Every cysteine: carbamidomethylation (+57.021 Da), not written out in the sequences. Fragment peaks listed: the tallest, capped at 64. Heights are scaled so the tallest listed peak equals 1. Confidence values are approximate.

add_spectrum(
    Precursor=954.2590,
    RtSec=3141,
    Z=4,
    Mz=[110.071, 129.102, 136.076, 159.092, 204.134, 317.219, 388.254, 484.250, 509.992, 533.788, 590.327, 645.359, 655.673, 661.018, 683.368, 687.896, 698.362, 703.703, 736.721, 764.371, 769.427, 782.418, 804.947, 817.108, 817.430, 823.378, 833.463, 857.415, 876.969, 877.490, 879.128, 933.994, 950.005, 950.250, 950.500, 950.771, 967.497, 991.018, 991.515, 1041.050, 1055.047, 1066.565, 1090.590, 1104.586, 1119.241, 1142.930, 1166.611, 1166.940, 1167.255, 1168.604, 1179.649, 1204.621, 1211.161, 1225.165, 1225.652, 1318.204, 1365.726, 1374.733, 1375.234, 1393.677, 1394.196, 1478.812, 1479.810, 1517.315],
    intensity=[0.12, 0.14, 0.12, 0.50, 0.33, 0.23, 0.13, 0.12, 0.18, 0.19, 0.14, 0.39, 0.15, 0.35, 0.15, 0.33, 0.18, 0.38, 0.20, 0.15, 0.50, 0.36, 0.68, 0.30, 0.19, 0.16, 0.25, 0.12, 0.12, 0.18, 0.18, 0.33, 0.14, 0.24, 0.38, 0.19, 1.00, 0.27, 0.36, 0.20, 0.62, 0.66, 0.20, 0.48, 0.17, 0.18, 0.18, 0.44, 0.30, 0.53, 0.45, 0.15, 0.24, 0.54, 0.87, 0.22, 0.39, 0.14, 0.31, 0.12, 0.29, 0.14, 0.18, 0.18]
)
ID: GLYRIRVSTGASLYAGSNNQVQLWLVGQHGEAALGK - 99%
Modified residues: none
Molecular formula: C169H269N51O50
Calculated mass: 3813.0074 Da
Precursor mass error: -0.1 ppm
Intensity explained: 78%
Cleavages seen: 20 of 35
Protein: Polyunsaturated fatty acid lipoxygenase ALOX15 (ALOX15, P16050)
Protein positions: 2-37
Protein's organism: Homo sapiens
Order taken from the database: G1-L13, G27-Q28, G30-E31, G35-K36
Fragment assignments: 110.071: imm. H | 129.102: y1-H2O | 136.076: imm. Y | 159.092: imm. W | 204.134: y2 | 317.219: y3 | 388.254: y4 | 484.250: y10^2 | 533.788: y11^2 | 590.327: y12^2 | 645.359: y7 | 661.018: b19^3 | 683.368: y13^2 | 687.896: b13^2 | 703.703: b20^3 | 736.721: b21^3 | 769.427: b14^2 | 782.418: y8 | 804.947: b15^2 | 817.108: b23^3 | 833.463: b16^2 | 876.969: b17^2 | 879.128: b24^3 | 933.994: b18^2 | 950.005: p-NH3^4 | 950.250: p-NH3^4 iso1 | 950.500: p-NH3^4 iso2 | 967.497: y10 | 991.018: b19^2 | 991.515: b19^2 iso1 | 1055.047: b20^2 | 1066.565: y11 | 1104.586: b21^2 | 1119.241: b31^3 | 1142.930: b32^3 | 1166.611: b33^3 | 1166.940: b33^3 iso1 | 1168.604: b22^2 | 1179.649: y12 | 1225.165: b23^2 | 1318.204: b24^2 | 1365.726: y13 | 1374.733: b25^2 | 1375.234: b25^2 iso1 | 1478.812: y14 | 1479.810: y14 iso1

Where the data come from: Species: Homo sapiens. Cleaved with trypsin. Precursors were fragmented using HCD.